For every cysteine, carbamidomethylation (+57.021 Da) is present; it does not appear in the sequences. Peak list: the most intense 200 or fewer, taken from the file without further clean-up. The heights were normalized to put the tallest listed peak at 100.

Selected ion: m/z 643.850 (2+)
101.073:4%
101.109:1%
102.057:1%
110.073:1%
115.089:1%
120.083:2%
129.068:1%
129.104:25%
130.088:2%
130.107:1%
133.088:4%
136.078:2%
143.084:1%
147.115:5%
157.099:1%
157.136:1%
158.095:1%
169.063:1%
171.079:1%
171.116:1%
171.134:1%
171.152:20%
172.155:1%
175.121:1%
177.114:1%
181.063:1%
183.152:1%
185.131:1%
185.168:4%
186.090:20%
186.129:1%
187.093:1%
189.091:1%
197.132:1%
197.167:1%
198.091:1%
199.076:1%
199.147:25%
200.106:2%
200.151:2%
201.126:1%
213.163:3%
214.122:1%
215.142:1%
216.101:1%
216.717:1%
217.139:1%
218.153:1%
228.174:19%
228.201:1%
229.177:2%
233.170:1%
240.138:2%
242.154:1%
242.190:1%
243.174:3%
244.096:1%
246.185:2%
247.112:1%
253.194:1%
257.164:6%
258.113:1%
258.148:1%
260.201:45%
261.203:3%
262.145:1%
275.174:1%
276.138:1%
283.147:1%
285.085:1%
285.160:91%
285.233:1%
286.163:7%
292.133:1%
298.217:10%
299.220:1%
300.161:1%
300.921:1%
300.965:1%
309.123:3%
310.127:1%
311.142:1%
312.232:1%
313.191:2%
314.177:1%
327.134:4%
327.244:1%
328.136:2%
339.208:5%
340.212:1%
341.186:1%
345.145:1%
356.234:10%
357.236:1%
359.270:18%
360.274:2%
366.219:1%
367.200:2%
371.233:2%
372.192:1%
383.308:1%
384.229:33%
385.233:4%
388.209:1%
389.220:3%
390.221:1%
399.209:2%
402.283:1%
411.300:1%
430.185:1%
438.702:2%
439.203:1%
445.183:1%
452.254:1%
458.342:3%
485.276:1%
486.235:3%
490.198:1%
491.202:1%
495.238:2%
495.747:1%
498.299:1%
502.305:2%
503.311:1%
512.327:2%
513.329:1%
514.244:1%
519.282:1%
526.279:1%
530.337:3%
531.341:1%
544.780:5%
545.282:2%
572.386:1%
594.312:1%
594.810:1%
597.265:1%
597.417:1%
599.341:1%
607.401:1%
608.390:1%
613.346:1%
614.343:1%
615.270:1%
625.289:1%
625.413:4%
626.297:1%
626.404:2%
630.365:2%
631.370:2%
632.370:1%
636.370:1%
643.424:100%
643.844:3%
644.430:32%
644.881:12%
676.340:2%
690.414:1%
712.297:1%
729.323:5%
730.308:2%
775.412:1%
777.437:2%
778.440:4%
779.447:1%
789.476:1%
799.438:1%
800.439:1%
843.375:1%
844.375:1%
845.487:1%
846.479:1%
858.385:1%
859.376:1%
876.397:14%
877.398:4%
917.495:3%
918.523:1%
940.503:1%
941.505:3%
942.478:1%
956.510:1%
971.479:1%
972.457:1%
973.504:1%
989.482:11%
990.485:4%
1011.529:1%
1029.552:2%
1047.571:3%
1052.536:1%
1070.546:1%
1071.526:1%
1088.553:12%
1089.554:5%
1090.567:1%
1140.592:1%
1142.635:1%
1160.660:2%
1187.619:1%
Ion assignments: [(101.109, "imm K"), (102.057, "imm E"), (110.073, "imm H"), (120.083, "imm F"), (129.104, "y1-H2O"), (130.088, "y1-NH3"), (130.107, "y1-H2O isotope"), (147.115, "y1"), (171.152, "a2"), (172.155, "a2 isotope"), (199.147, "b2"), (200.151, "b2 isotope"), (262.145, "y2"), (298.217, "b3"), (299.220, "b3 isotope"), (312.232, "int(VVL)"), (383.308, "a4"), (399.209, "y3"), (411.300, "b4"), (430.185, "y7-NH3++"), (438.702, "y7++"), (439.203, "y7++ isotope"), (486.235, "y4"), (544.780, "y9++"), (545.282, "y9++ isotope"), (594.312, "y10++"), (594.810, "y10++ isotope"), (597.265, "y5-H2O"), (712.297, "y6-NH3"), (729.323, "y6"), (858.385, "y7-H2O"), (859.376, "y7-NH3"), (876.397, "y7"), (877.398, "y7 isotope"), (971.479, "y8-H2O"), (972.457, "y8-NH3"), (989.482, "y8"), (990.485, "y8 isotope"), (1070.546, "y9-H2O"), (1071.526, "y9-NH3"), (1088.553, "y9"), (1089.554, "y9 isotope"), (1090.567, "y9 2nd isotope"), (1140.592, "b10"), (1187.619, "y10")]
Peptide call: VVVLFNESHDK
Est. probability: 0.99
Modified residues: none; Chemical formula: C58H91N15O18; Theoretical neutral mass: 1285.6667 Da; Share of listed intensity explained: 23%; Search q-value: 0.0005; Order taken from the database: N6-E7
Apparently also in the isolation window: ESQYFQLNQK (2+), giving y2 275.174, b3 345.145, y3 389.220, y4 502.305, y5 630.365, y6 777.437, y7 940.503

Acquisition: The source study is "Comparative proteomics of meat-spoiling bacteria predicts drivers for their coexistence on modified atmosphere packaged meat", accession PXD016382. Sample conditions: material: bacterial cells; medium: meat simulation medium; time: exponential growth phase. Digestion protease: trypsin. The mass spectrometer used was Q Exactive HF-X, with HCD as the fragmentation method.